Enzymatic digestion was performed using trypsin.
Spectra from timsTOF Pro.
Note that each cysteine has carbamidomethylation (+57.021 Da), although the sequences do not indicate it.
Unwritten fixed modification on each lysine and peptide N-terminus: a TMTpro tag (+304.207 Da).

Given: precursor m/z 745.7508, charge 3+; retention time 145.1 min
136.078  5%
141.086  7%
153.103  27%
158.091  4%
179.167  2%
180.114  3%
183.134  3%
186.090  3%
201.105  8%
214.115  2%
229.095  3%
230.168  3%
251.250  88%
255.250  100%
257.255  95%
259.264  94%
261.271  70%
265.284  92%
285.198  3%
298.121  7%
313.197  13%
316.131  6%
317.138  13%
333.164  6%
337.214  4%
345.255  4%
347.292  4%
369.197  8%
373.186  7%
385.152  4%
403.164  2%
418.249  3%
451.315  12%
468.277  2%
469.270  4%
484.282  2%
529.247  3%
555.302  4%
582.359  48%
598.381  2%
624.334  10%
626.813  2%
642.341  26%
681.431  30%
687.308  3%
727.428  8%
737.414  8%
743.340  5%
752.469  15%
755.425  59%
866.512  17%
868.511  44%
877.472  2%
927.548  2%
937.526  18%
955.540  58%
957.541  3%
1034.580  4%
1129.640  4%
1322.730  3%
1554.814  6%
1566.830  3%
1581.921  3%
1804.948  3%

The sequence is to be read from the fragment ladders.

The precursor appears at m/z 745.7508 with charge 3+; its neutral mass is 2234.231 Da.

y series, reading in from the C-terminus, initial value water plus a proton (19.018):
y1 451.315: +432.297 = K(+304.21)
y2 582.359: +131.044 = M
y3 681.431: +99.072 = V
y4 752.469: +71.038 = A
y5 866.512: +114.043 = N
Delta (MH+ - last y): 1368.73 = unidentified residues

In the b series, reading runs from the N-terminus and begins at a proton (1.007):
b1 468.277: +467.270 = Y with the terminal +304.21
b2 555.302: +87.025 = S
b3 642.341: +87.039 = S
b4 755.425: +113.084 = L/I
b5 868.511: +113.086 = L/I
b6 955.540: +87.029 = S
b ion 1554.814: +599.274 = unidentified residues
Delta (MH+ - H2O - last b): 662.41 = unidentified residues

The complement of y 866.512 lies 414.19 from b 955.540: unidentified residues

What the steps support is YSSLLS<414.19>NAVMK; they leave the rest open. I and L are not distinguished.

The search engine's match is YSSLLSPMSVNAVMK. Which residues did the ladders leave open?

PMSV accounts for the 414.19 gap (calc. 414.194).
Its calculated mass is 2234.230 Da, and the precursor gives 2234.231.

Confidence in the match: almost certain, 99%
Ion assignments:
m/z 136.078: immonium Y
m/z 298.121: internal-SPM-H2O
m/z 316.131: internal-SPM
m/z 403.164: internal-SPMS
m/z 451.315: y(1)
m/z 468.277: b(1)
m/z 529.247: internal-PMSVN
m/z 555.302: b(2)
m/z 582.359: y(2)
m/z 624.334: b(3)-H2O
m/z 642.341: b(3)
m/z 681.431: y(3)
m/z 727.428: a(4)
m/z 737.414: b(4)-H2O
m/z 752.469: y(4)
m/z 755.425: b(4)
m/z 866.512: y(5)
m/z 868.511: b(5)
m/z 927.548: a(6)
m/z 937.526: b(6)-H2O
m/z 955.540: b(6)
m/z 1034.580: b(7)-H2O
m/z 1554.814: b(12)